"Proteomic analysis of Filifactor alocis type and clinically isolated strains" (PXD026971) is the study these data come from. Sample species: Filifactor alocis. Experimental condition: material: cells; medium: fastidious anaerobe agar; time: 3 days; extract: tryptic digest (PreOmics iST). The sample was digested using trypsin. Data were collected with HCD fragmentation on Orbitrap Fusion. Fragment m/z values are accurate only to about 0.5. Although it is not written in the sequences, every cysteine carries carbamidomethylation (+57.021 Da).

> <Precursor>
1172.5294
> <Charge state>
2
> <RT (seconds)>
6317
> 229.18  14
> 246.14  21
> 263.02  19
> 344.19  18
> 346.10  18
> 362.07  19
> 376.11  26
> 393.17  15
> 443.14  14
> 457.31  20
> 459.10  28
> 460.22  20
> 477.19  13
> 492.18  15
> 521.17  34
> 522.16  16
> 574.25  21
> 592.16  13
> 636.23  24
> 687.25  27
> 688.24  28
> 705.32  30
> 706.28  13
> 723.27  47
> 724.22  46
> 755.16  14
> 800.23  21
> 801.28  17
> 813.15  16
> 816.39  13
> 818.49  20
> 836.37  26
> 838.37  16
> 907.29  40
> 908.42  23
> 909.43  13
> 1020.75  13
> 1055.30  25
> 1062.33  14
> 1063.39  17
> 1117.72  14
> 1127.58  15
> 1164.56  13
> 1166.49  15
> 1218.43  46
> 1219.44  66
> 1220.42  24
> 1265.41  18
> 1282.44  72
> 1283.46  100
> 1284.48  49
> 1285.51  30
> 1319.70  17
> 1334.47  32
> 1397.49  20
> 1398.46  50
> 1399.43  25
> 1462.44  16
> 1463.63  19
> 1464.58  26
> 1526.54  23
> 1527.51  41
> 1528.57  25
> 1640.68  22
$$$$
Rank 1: IDIDM[+15.9949]TIEDPMM[+15.9949]ALSDQFAR (possible); else IDIDM[+15.9949]TIEDPM[+15.9949]MALSDQFAR (unlikely)
Positional isomers that this scan does not fully resolve.
Organism: Filifactor alocis
Precursor neutral mass: 2343.044 Da
Annotated peaks for the leading candidate: 229.18 b2 | 246.14 y2 | 376.11 y3-NH3 | 393.17 y3 | 521.17 y4 | 636.23 y5 | 687.25 b6-H2O | 688.24 b6-NH3 | 705.32 b6 | 723.27 y6 | 800.23 b7-H2O | 836.37 y7 | 907.29 y8 | 908.42 y8 isotope | 1062.33 b9 | 1282.44 y11 | 1397.49 y12 | 1526.54 y13